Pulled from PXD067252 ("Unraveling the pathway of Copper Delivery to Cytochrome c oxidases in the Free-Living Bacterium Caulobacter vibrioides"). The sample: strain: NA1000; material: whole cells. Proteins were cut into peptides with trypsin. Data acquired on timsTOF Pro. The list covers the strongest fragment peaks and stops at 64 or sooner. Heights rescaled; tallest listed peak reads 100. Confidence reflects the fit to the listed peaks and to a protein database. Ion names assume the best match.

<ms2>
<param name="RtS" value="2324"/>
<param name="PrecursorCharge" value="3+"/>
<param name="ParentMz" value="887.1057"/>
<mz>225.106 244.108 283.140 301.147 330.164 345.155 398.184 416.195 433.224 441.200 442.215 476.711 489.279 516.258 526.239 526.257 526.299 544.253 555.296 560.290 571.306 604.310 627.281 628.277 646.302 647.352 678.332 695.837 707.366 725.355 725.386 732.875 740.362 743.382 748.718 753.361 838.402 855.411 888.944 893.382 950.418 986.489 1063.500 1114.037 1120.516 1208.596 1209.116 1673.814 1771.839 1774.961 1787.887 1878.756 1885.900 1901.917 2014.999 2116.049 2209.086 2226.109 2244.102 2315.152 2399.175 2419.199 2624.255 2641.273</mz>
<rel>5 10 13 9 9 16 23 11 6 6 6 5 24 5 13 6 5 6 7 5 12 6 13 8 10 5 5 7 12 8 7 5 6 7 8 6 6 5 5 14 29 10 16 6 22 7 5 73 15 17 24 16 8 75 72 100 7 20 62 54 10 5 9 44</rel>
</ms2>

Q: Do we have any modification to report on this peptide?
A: No, none.

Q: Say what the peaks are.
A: y4 at 489.279, y5 +D at 604.310, y8 +SSD at 893.382, y9 +G at 950.418, y10 +L at 1063.500, y11 +G at 1120.516, y15++ at 753.361, y17 +PA at 1673.814, y19 +DL at 1901.917, y20 +L at 2014.999, y21 +T at 2116.049, y22 +Q at 2244.102, y23 +A at 2315.152, y24++ +T at 1208.596, b2 +GW at 244.108, b3 +T at 345.155, b4 +A at 416.195, b5 +Q at 544.253, b9 at 986.489, y22-H2O at 2226.109, y22-NH3++ at 1114.037, y24-NH3 at 2399.175, b4-H2O at 398.184, b5-H2O at 526.239, b6-H2O at 627.281, b6-NH3 at 628.277, b7-H2O at 740.362, b8-H2O at 855.411, a5 at 516.258, int PAN at 283.140, int TLD at 330.164

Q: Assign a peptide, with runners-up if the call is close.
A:
  GWTAQTLDLPANSAIGLGSSDDKGER	confident, 99%

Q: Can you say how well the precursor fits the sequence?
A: The m/z calculates to 887.1035, so the error is +2.5 ppm.

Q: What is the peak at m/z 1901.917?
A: The peak at m/z 1901.917 comes from y19, that is, the last 19 residues (DLPANSAIGLGSSDDKGER), charge 1+.

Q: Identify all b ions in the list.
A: b2, b3, b4, b5 and b9.